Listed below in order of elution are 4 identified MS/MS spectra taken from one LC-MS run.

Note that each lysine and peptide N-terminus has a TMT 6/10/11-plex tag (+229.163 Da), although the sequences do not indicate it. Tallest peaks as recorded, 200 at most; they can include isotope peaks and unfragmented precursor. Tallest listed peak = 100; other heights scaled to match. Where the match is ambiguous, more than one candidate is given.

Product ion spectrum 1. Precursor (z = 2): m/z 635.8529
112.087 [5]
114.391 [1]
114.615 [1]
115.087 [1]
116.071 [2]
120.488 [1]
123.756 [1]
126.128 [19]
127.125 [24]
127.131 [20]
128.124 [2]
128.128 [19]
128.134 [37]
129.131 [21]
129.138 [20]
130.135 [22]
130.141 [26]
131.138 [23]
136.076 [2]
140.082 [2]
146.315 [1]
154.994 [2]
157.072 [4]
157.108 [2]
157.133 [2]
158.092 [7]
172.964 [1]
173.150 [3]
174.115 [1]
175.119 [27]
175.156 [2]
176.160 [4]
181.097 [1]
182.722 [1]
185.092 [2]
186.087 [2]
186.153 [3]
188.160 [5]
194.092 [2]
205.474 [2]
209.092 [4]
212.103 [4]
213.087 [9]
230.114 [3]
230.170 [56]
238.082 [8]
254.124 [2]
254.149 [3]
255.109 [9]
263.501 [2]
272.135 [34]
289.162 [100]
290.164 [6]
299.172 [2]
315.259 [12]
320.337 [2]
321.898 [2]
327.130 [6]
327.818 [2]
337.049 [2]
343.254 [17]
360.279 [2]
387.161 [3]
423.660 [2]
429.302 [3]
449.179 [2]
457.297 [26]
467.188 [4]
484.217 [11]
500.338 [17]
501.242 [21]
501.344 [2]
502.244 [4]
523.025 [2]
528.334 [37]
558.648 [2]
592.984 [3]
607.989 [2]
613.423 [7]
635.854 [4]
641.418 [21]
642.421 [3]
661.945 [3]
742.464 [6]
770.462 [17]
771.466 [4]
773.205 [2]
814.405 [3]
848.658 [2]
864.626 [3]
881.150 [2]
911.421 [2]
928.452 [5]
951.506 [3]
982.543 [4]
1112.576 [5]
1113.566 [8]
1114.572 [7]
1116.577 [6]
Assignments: y1 at 175.119, y2 at 289.162, y4 at 501.242, y7 at 814.405, y8 at 928.452, b1 at 343.254, b2 at 457.297, b3 at 528.334, b4 at 641.418, b5 at 770.462, b7 at 982.543, y1-H2O at 157.108, y1-NH3 at 158.092, y2-NH3 at 272.135, y3-NH3 at 387.161, y4-NH3 at 484.217, y8-NH3 at 911.421, a1 at 315.259, a2 at 429.302, a3 at 500.338, a4 at 613.423, a5 at 742.464, prec++ at 635.854, PD-CO internal at 185.092, NA internal at 186.087, PD internal at 213.087, NAL internal at 299.172, PDN internal at 327.130, imm R-NH3 at 112.087, whole tag at 230.170, tag reporter at 126.128, tag reporter at 127.125, tag reporter at 127.131, tag reporter at 128.124, tag reporter at 128.128, tag reporter at 128.134, tag reporter at 129.131, tag reporter at 129.138, tag reporter at 130.135, tag reporter at 130.141, tag reporter at 131.138, y2 isotope at 290.164, a3 isotope at 501.344, y4 isotope at 502.244, b4 isotope at 642.421, b5 isotope at 771.466
Ranked matches:
* LNALEPDNR - confident, 99%
Monoisotopic mass: 1269.6880 Da
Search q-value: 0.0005
Neutral mass: 1269.691 Da

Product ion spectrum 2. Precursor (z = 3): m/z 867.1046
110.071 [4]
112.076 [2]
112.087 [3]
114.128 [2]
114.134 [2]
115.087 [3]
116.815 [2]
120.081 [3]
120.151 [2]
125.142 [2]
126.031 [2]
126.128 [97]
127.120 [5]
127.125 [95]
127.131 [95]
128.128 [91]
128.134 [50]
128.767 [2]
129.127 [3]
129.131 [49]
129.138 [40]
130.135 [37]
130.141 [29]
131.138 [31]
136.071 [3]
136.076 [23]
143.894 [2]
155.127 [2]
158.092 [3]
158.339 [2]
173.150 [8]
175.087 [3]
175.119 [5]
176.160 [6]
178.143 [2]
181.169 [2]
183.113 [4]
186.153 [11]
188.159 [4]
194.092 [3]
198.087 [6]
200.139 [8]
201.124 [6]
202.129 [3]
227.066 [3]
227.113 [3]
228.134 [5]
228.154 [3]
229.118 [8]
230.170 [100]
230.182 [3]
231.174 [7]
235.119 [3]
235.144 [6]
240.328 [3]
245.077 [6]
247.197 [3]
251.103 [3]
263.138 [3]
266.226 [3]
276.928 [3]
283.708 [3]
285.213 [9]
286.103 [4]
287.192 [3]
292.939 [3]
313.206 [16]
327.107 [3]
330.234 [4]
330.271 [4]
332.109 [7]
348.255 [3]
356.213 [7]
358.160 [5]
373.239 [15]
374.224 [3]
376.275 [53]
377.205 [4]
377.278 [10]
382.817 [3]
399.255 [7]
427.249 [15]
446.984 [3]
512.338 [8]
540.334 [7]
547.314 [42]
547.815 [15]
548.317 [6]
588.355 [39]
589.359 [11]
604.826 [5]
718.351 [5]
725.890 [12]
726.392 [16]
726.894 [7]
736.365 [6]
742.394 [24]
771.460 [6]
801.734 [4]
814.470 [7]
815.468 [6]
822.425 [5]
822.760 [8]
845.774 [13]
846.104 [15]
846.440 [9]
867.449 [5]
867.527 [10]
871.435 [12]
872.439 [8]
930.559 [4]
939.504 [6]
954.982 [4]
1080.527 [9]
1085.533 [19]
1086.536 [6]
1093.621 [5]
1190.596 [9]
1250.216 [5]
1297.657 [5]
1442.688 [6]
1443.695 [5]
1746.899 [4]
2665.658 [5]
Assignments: y1 at 376.275, y3 at 588.355, y6 at 930.559, y7 at 1093.621, y7++ at 547.314, y8++ at 604.826, y10++ at 725.890, b1 at 377.205, b2-CH4SO at 427.249, b3-CH4SO at 540.334, b5-CH4SO at 742.394, b6-CH4SO at 871.435, b8-CH4SO at 1085.533, b11-CH4SO at 1442.688, prec-CH4SO+++ at 845.774, SDE internal at 332.109, DLE internal at 358.160, imm R-NH3 at 112.087, imm Y at 136.076, whole tag at 230.170, tag reporter at 126.128, tag reporter at 127.120, tag reporter at 127.125, tag reporter at 127.131, tag reporter at 128.128, tag reporter at 128.134, tag reporter at 129.127, tag reporter at 129.131, tag reporter at 129.138, tag reporter at 130.135, tag reporter at 130.141, tag reporter at 131.138, whole tag isotope at 231.174, y1 isotope at 377.278, y7++ isotope at 547.815, y7++ 2nd isotope at 548.317, y3 isotope at 589.359, y10++ isotope at 726.392, y10++ 2nd isotope at 726.894, prec-CH4SO+++ isotope at 846.104, prec-CH4SO+++ 2nd isotope at 846.440, b6-CH4SO isotope at 872.439, b8-CH4SO isotope at 1086.536, b11-CH4SO isotope at 1443.695
Ranked matches:
* M[Oxidation]NLSDEVDLEDYVSRPDK - probable, 90%
Monoisotopic mass: 2598.2889 Da
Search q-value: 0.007
Neutral mass: 2598.292 Da

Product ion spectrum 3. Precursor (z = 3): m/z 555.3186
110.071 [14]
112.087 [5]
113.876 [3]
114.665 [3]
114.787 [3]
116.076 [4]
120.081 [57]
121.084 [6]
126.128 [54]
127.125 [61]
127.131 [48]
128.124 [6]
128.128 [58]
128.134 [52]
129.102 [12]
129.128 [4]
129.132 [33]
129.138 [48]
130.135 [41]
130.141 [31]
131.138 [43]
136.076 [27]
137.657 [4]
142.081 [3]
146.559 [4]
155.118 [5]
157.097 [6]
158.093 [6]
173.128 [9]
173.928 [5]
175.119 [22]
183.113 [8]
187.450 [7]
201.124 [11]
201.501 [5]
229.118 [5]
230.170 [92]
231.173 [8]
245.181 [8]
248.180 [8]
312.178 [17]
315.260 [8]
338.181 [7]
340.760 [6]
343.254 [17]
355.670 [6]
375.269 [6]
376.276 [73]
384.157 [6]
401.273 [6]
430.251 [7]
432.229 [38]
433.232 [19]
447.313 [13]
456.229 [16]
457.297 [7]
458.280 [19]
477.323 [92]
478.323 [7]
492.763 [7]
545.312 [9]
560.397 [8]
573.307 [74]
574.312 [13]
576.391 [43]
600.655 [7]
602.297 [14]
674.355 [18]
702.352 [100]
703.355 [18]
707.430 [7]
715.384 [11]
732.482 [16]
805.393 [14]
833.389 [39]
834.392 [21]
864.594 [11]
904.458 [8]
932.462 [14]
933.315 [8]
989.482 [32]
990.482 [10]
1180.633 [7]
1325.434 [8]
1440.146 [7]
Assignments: y1 at 376.276, y2 at 477.323, y3 at 576.391, y5 at 732.482, b1 at 343.254, b2 at 458.280, b3 at 573.307, b4 at 702.352, b5 at 833.389, b6 at 932.462, b7 at 989.482, a1 at 315.260, a3 at 545.312, a4 at 674.355, a5 at 805.393, a6 at 904.458, VG-CO internal at 129.102, VG internal at 157.097, VT-CO internal at 173.128, VT-H2O internal at 183.113, VT internal at 201.124, whole tag at 230.170, tag reporter at 126.128, tag reporter at 127.125, tag reporter at 127.131, tag reporter at 128.124, tag reporter at 128.128, tag reporter at 128.134, tag reporter at 129.128, tag reporter at 129.132, tag reporter at 129.138, tag reporter at 130.135, tag reporter at 130.141, tag reporter at 131.138, whole tag isotope at 231.173, y2 isotope at 478.323, b3 isotope at 574.312, b4 isotope at 703.355, b5 isotope at 834.392, b7 isotope at 990.482
Ranked matches:
* LDDEMVGVVTK - confident, 99%
Monoisotopic mass: 1662.9268 Da
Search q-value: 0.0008
Neutral mass: 1662.934 Da

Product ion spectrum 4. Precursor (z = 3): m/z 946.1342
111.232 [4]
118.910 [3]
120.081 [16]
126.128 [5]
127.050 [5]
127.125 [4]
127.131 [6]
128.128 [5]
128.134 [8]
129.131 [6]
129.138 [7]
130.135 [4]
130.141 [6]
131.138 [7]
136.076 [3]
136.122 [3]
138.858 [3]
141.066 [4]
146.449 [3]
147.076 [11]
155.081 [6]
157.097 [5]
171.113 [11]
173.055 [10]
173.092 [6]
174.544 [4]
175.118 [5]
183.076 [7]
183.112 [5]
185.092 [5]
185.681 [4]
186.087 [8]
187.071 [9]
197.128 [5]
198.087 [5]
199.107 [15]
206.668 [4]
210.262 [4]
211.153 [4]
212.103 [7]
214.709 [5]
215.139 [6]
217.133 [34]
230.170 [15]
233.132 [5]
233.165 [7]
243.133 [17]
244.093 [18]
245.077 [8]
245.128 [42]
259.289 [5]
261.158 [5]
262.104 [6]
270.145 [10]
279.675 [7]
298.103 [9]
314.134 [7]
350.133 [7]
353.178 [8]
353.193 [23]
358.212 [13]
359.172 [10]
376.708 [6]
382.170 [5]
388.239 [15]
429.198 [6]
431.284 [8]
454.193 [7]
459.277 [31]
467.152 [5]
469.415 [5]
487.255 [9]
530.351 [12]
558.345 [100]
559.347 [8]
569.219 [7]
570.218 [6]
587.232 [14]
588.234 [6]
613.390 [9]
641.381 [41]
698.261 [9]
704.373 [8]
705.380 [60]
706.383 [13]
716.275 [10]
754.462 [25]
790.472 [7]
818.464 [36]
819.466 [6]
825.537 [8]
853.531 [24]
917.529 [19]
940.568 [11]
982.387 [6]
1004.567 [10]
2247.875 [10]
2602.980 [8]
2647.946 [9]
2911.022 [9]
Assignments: y2 at 147.076, y3 at 262.104, b2 at 388.239, b3 at 459.277, b4 at 558.345, b5 at 705.380, b6 at 818.464, b7 at 917.529, b8 at 1004.567, y3-H2O at 244.093, b5-CH4SO at 641.381, b6-CH4SO at 754.462, b7-CH4SO at 853.531, b8-CH4SO at 940.568, a3 at 431.284, a4 at 530.351, a6 at 790.472, PTD internal at 314.134, PFI internal at 358.212, NPF internal at 359.172, DEIA internal at 429.198, PFIE internal at 487.255, PTDGTD internal at 587.232, imm F at 120.081, whole tag at 230.170, tag reporter at 126.128, tag reporter at 127.125, tag reporter at 127.131, tag reporter at 128.128, tag reporter at 128.134, tag reporter at 129.131, tag reporter at 129.138, tag reporter at 130.135, tag reporter at 130.141, tag reporter at 131.138, b4 isotope at 559.347, PTDGTD internal isotope at 588.234, b5 isotope at 706.383, b6 isotope at 819.466
Ranked matches:
* GTAVM[Oxidation]LVSPTDGTDEIANPFIEADGA - probable, 90%
Monoisotopic mass: 2835.3687 Da
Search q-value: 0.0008
Neutral mass: 2835.381 Da

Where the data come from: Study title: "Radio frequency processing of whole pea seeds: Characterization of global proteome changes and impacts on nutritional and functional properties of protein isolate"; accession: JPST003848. The sample material stems from Lathyrus oleraceus subsp. oleraceus. Yellow pea seeds were treated with radio frequency processing and the protein isolate was analysed by TMT-labelled global proteomics. Runs are fractions of two TMT plexes; the mixed conditions are labelled within each run. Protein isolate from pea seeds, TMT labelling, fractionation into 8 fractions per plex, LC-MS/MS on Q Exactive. Sample conditions: material: seed protein isolate. Protease: trypsin. Mass spectrometer Q Exactive, fragmentation HCD.